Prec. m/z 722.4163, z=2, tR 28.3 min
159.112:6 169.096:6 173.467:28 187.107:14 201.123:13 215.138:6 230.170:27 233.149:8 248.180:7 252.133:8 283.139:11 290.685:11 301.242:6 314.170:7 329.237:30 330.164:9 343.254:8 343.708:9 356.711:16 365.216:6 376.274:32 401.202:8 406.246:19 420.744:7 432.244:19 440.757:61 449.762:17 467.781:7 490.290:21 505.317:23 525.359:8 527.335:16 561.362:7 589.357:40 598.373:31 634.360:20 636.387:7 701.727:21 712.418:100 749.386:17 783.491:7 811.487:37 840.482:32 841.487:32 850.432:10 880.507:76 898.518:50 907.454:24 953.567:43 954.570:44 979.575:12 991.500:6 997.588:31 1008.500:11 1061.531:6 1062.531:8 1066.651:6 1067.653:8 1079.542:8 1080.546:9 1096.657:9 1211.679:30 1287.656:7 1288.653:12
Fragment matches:
233.149  y2
329.237  b1
527.335  b3
598.373  b4
712.418  b5
811.487  b6
898.518  b7
997.588  b8
1096.657  b9
1211.679  b10
215.138  y2-18
330.164  y3-18
880.507  b7-18
979.575  b8-18
301.242  a1
783.491  a6
314.170  int VVD
401.202  int SVVD
230.170  intact tag
Likeliest peptide: (+229.16)-VPTANVSVVDLT, 0.99
PTMs: a TMT 6/10/11-plex tag on the N-terminus
Elemental formula: C61[13C]4H111N14[15N]O21
Precursor mass error: -0.2 ppm
Backbone bonds with an ion: 9 of 11
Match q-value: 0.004
Protein's organism: Chaetomium thermophilum
Measured neutral mass: 1442.818 Da

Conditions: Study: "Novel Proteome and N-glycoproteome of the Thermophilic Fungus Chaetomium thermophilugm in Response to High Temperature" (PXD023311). Sample origin: Thermochaetoides thermophila. Experimental condition: strain: CGMCC 3.17990; material: mycelium; medium: CCM medium; time: 3 days growth; temperature: 30, 50 and 55 °C mixed in one TMT set; fraction: 3. Enzymatic digestion was performed using trypsin. Peptides were fragmented with HCD and the spectra were recorded on Q Exactive Plus.